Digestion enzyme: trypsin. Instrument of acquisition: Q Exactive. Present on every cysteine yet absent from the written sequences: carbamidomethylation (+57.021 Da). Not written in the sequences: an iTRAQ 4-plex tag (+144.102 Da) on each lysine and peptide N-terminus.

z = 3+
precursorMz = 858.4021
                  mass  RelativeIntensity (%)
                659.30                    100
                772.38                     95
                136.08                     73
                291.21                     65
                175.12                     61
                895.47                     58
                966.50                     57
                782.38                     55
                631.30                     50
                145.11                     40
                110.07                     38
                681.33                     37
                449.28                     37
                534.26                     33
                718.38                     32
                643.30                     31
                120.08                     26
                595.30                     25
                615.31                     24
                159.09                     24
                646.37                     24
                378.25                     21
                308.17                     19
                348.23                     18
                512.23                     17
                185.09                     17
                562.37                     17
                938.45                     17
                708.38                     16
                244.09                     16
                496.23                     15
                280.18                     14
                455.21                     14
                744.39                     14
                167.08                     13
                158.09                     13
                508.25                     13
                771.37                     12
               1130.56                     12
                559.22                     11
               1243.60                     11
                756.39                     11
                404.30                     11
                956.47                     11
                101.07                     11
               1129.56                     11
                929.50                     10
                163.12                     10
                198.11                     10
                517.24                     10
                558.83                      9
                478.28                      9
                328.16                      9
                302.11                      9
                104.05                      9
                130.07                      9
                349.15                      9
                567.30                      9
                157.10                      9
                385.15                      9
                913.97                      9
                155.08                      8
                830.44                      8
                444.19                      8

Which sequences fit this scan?
YM[+15.9949]GFIPSMQDNYALTFGNSTR
Posterior probability: 99%
Alternative assignments: -

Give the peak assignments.
b4 = 659.30, b5 = 772.38, Y immonium = 136.08, y1 = 175.12, y8 = 895.47, y9 = 966.50, y7 = 782.38, a4 = 631.30, whole tag = 145.11, y6 = 681.33, y5 = 534.26, F immonium = 120.08, b4-CH4SO = 595.30, b1 = 308.17, b3 = 512.23, internal-PS = 185.09, b7-H2O = 938.45, b5-CH4SO = 708.38, internal-QD = 244.09, a1 = 280.18, b2 = 455.21, a5 = 744.39, internal-PS-H2O = 167.08, y1-NH3 = 158.09, y10 iso1 = 1130.56, internal-PSMQD = 559.22, y11 = 1243.60, b7 = 956.47, Q immonium = 101.07, y10 = 1129.56, y5-NH3 = 517.24, M immonium = 104.05, internal-NYA = 349.15, internal-PS-CO = 157.10, internal-PSMQ = 444.19

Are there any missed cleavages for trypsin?
There are none.